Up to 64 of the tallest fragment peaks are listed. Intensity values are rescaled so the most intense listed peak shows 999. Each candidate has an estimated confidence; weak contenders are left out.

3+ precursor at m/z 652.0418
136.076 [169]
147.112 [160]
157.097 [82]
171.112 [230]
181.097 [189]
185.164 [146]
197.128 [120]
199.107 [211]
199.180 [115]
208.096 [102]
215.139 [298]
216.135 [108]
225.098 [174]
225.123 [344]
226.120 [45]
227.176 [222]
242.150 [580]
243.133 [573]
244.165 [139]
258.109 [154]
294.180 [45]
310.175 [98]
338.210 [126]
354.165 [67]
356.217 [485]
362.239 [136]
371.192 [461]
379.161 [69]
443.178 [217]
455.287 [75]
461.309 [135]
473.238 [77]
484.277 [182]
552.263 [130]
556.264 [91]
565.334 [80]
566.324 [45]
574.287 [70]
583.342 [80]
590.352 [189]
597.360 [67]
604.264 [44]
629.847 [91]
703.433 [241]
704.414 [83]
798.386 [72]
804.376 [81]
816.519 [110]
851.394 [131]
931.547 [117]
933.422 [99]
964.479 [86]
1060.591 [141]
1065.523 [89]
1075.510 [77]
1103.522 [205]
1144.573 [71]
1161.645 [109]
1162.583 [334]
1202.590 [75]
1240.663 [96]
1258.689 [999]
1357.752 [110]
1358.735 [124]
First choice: IQEIIVPTEDIIEVSKK, probability 99%
Mass error: +0.1 ppm
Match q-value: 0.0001
Taxon: Helicobacter pylori
Order taken from the database: I1-Q2, S15-K16
Fragment assignments:
147.11  y1
362.24  y3
461.31  y4
590.35  y5
703.43  y6
816.52  y7
931.55  y8
1060.59  y9
1161.65  y10
1258.69  y11
629.85  y11²⁺
1357.75  y12
242.15  b2
371.19  b3
484.28  b4
597.36  b5
1240.66  y11-H2O
225.12  b2-NH3
354.17  b3-NH3
171.11  internal PT-CO
181.10  internal PT-H2O
197.13  internal VP
199.11  internal PT
199.18  internal II-CO
215.14  internal EI-CO
216.14  internal SK
227.18  internal II
243.13  internal EI
258.11  internal QE
338.21  internal EII-H2O
356.22  internal EII
443.18  internal PTED
455.29  internal EIIV
556.26  internal PTEDI
Likely co-fragmented peptide: SHNQHSIEIGVQIPTIYNTYYK [z=4] - b2 225.10, y2 310.18, y3 473.24, y4 574.29, b7 804.38, y6 851.39, b8 933.42, y7 964.48, y8 1065.52, b10 1103.52, y9 1162.58, b11 1202.59

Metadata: The sample: organism: Helicobacter pylori. Cleaved with trypsin.